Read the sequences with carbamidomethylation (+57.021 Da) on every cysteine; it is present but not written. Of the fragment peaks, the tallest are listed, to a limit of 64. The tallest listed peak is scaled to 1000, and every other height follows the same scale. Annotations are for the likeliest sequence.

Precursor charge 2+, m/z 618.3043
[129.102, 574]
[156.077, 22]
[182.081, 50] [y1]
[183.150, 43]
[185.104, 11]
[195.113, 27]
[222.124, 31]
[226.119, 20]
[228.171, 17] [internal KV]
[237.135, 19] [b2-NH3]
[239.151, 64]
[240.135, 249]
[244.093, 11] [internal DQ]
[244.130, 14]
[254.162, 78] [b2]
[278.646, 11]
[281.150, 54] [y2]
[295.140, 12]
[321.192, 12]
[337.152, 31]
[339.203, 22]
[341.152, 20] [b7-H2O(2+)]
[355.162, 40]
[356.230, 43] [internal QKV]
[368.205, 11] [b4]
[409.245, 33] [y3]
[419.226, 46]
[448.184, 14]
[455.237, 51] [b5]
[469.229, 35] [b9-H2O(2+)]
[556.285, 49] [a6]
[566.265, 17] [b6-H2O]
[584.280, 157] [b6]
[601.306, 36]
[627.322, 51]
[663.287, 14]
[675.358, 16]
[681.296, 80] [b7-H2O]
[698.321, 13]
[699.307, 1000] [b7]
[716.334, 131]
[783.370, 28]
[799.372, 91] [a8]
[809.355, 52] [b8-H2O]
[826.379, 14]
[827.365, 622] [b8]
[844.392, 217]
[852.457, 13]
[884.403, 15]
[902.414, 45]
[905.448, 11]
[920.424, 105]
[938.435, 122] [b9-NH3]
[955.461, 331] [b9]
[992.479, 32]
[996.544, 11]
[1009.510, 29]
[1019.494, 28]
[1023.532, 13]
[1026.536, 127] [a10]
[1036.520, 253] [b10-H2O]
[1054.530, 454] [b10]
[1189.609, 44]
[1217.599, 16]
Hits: {"PRGGSEDQKVY": "99%"}
PTMs: none | Chemical formula: C52H82N16O19 | Explained intensity: 64% | Cleavages seen: 8 of 10

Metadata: Sampled organism(s): Caenorhabditis elegans. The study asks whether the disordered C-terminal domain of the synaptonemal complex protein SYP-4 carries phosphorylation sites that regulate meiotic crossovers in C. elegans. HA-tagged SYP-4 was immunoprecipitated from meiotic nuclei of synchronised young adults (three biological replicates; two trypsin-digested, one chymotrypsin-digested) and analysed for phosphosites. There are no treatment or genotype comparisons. Experimental condition: strain: syp-4::ha(ie29); gfp::cosa-1(meIs8); genotype: HA-tagged SYP-4, GFP-tagged COSA-1; material: meiotic nuclei from germline; time: young adult (48 hours after L1); medium: peptone-enriched nematode growth medium with E. coli OP50; treatment: bait: anti-HA antibody (SYP-4::HA); extract: anti-HA immunoprecipitation, in-gel digestion. The peptides result from digestion with chymotrypsin.